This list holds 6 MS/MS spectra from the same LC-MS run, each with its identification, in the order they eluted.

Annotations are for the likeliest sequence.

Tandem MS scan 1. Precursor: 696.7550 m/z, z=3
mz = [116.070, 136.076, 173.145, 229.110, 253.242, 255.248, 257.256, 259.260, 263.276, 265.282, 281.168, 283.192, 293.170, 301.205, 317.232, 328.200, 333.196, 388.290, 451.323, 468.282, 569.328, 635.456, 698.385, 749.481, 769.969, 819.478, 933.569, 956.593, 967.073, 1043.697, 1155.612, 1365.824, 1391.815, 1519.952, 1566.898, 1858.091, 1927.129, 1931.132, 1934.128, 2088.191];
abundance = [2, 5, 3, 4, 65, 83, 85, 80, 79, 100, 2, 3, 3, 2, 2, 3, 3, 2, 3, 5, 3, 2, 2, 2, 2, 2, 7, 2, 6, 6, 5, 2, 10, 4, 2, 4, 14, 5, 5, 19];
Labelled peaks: 451.323: y1; 749.481: y4; 933.569: y6; 1519.952: y9; 468.282: b1; 569.328: b2; 1566.898: b9; 819.478: b10 2+; 136.076: imm. Y
Leading candidate: (+304.21)-YTGPK(+304.21)PSNLAK(+304.21)
Match probability: 90%
Calculated monoisotopic mass: 2087.2561 Da; Precursor error: -6.2 ppm; Stretches of unproven order: G3-K5, P6-S7, N8-L9

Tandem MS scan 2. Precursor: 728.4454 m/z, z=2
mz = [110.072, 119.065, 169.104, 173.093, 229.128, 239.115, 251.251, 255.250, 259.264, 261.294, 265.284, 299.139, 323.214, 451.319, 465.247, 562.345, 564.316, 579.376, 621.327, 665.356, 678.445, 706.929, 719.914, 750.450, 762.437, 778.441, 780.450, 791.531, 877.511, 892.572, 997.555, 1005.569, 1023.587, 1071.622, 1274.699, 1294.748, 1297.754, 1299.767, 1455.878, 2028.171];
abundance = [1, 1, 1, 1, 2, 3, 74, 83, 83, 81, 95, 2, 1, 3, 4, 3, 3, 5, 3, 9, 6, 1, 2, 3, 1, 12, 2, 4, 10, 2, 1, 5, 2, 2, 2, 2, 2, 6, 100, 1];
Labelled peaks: 451.319: y1; 579.376: y2; 678.445: y3; 791.531: y4; 892.572: y5; 465.247: b1; 564.316: b2; 665.356: b3; 778.441: b4; 877.511: b5; 1005.569: b6; 562.345: y2-NH3; 750.450: a4; 1455.878: prec
Leading candidate: (+304.21)-C(+57.02)VTLVQK(+304.21)
Match probability: 90%
Calculated monoisotopic mass: 1454.8776 Da; Precursor error: -0.9 ppm; Stretches of unproven order: none

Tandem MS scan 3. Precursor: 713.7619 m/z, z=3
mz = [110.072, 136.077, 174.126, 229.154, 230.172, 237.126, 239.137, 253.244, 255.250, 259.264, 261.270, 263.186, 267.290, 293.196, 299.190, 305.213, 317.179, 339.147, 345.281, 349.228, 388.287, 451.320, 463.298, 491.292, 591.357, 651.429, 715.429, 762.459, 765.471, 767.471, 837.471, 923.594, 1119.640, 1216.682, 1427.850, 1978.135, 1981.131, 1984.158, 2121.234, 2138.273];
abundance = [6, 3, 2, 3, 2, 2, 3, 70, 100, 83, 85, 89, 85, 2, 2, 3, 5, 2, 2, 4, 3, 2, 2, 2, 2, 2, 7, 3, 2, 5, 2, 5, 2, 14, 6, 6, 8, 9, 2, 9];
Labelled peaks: 451.320: y1; 651.429: y3; 1119.640: y8; 1216.682: y9; 491.292: b1; 923.594: b2; 463.298: a1; 305.213: cleaved tag
Leading candidate: (+304.21)-WK(+304.21)PPQGADSIK(+304.21)
Match probability: 90%
Calculated monoisotopic mass: 2138.2670 Da; Precursor error: -1.4 ppm; Stretches of unproven order: P4-D8, S9-I10

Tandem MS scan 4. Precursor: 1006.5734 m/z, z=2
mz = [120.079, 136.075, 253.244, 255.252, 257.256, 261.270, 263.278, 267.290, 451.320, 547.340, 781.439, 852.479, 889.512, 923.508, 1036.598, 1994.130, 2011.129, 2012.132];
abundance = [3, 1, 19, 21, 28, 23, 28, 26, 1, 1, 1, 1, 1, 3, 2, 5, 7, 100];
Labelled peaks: 451.320: y1; 889.512: y4; 547.340: b2; 781.439: b4; 852.479: b5; 923.508: b6; 1036.598: b7; 2012.132: prec; 120.079: imm. F; 136.075: imm. Y
Leading candidate: (+304.21)-ELSFAALSFYQK(+304.21)
Match probability: 90%
Calculated monoisotopic mass: 2011.1276 Da; Precursor error: +2.3 ppm; Stretches of unproven order: E1-L2, S3-F4, F9-Q11

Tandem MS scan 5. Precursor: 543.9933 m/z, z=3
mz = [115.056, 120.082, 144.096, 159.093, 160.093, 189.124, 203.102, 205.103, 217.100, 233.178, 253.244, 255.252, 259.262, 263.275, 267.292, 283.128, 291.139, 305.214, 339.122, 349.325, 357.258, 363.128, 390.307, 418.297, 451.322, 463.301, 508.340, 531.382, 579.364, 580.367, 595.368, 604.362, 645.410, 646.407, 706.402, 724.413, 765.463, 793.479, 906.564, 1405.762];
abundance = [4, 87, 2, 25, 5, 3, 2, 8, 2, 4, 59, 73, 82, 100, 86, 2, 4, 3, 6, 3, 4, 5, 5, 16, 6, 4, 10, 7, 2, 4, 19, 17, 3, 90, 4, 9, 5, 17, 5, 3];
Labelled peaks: 451.322: y1; 508.340: y2; 595.368: y3; 724.413: y4; 418.297: b1; 531.382: b2; 646.407: b3; 793.479: b4; 906.564: b5; 706.402: y4-H2O; 390.307: a1; 120.082: imm. F; 305.214: cleaved tag
Leading candidate: (+304.21)-LIDFLESGK(+304.21)
Match probability: 99%
Calculated monoisotopic mass: 1628.9635 Da; Precursor error: -3.3 ppm; Stretches of unproven order: none

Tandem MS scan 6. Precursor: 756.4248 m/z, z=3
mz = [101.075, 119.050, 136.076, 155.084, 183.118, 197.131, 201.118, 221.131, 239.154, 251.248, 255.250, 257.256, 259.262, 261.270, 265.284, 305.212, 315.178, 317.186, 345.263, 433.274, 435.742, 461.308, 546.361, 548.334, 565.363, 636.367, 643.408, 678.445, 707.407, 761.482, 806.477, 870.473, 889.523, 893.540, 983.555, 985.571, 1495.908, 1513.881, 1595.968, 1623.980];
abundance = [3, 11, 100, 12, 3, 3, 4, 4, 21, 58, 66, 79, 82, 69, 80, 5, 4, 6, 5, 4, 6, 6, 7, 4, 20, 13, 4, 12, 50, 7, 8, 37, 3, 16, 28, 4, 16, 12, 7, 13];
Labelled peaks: 565.363: y2; 678.445: y3; 893.540: y5; 636.367: b3; 707.407: b4; 870.473: b5; 983.555: b6; 548.334: y2-NH3; 643.408: b4-CH4SO; 806.477: b5-CH4SO; 761.482: SQLK(+304.21) internal; 136.076: imm. Y; 305.212: cleaved tag
Leading candidate: (+304.21)-M(+15.99)LAAYLYEVSQLK(+304.21)N
Match probability: 99%
Calculated monoisotopic mass: 2266.2528 Da; Precursor error: -0.1 ppm; Stretches of unproven order: M1-A3, Y7-V9, S10-Q11, K13-N14

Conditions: Sample organism: Cricetulus griseus. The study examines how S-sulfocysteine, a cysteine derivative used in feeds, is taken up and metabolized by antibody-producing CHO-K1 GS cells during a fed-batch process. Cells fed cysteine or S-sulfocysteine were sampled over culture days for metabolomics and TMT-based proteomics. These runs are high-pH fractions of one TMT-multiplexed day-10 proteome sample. Protease: trypsin. Source instrument: timsTOF Pro.